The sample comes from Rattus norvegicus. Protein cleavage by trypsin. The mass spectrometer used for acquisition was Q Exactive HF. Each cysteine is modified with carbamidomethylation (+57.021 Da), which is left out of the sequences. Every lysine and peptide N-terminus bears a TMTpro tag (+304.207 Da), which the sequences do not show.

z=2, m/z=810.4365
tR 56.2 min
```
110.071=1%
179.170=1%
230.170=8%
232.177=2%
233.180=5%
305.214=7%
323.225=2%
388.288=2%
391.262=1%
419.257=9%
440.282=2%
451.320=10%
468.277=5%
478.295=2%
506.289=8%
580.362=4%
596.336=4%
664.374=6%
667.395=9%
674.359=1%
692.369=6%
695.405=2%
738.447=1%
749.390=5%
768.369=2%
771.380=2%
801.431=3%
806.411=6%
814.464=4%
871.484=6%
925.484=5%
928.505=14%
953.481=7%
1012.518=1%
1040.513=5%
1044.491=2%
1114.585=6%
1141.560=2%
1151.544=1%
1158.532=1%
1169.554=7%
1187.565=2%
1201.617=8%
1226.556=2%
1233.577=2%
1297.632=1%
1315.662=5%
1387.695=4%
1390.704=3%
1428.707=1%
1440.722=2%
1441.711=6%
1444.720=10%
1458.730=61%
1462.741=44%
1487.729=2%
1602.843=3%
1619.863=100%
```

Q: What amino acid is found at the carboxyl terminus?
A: Lysine, written K.

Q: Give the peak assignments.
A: 451.320 (y1), 580.362 (y2), 667.395 (y3), 814.464 (y4), 871.484 (y5), 928.505 (y6), 1114.585 (y7), 1201.617 (y8), 419.257 (b1), 506.289 (b2), 692.369 (b3), 749.390 (b4), 806.411 (b5), 953.481 (b6), 1040.513 (b7), 1169.554 (b8), 674.359 (b3-H2O), 1151.544 (b8-H2O), 391.262 (a1), 478.295 (a2), 664.374 (a3), 925.484 (a6), 1012.518 (a7), 1141.560 (a8), 801.431 (prec-H2O²⁺), 1619.863 (prec), 305.214 (whole tag)

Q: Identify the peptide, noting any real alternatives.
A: NSWGGFSEK
Confidence: almost certain

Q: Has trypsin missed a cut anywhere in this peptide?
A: Missed sites: 0.

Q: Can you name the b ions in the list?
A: b1, b2, b3, b4, b5, b6, b7 and b8.